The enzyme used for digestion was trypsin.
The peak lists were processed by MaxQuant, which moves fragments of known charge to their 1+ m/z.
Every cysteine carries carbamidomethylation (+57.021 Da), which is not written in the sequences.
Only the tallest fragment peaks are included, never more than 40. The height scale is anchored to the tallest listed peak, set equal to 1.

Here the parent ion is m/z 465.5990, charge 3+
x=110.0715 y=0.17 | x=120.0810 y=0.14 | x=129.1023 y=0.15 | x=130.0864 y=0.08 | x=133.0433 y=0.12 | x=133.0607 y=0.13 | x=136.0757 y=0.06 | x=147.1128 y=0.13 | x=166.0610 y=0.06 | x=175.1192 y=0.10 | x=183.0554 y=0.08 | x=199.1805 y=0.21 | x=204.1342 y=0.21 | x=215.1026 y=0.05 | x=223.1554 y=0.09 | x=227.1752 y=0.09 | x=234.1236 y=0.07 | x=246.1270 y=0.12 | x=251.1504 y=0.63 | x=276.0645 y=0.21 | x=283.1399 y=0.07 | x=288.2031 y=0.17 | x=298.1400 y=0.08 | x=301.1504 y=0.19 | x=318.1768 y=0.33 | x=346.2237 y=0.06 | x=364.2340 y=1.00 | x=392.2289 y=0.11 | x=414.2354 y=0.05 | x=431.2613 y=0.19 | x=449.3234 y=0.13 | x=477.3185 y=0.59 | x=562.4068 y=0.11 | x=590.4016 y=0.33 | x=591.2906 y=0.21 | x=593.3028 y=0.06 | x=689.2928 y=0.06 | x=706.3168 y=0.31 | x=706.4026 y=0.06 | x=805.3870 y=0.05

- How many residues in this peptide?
  Peptide length = 12 residues.

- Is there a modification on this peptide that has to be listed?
  Modifications to report: none.

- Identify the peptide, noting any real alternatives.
  LHLILVDCLNGK, 0.99

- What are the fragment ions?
  364.2340 is b3; 251.1504 is b2; 477.3185 is b4; 318.1768 is y3; 590.4016 is b5; 706.3168 is y6; 199.1805 is int LI-CO; 276.0645 is int DC; 591.2906 is y5; 204.1342 is y2; 431.2613 is y4; 301.1504 is y3-NH3; 110.0715 is immonium H; 129.1023 is y1-H2O; 449.3234 is a4; 147.1128 is y1; 133.0433 is immonium C(cam); 562.4068 is a5; 227.1752 is int LI; 223.1554 is a2; 130.0864 is y1-NH3; 689.2928 is y6-NH3; 346.2237 is b3-H2O; 414.2354 is y4-NH3; 805.3870 is y7; 215.1026 is int VD

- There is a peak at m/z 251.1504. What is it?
  The identity of the m/z 251.1504 peak is b2: the first 2 residues (LH), charge 1+.

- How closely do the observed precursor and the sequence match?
  The theoretical value, m/z 465.5990, yields a relative error of 0.0 ppm.

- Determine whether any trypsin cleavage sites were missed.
  Missed sites: 0.

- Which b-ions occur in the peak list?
  b2, b3, b4 and b5.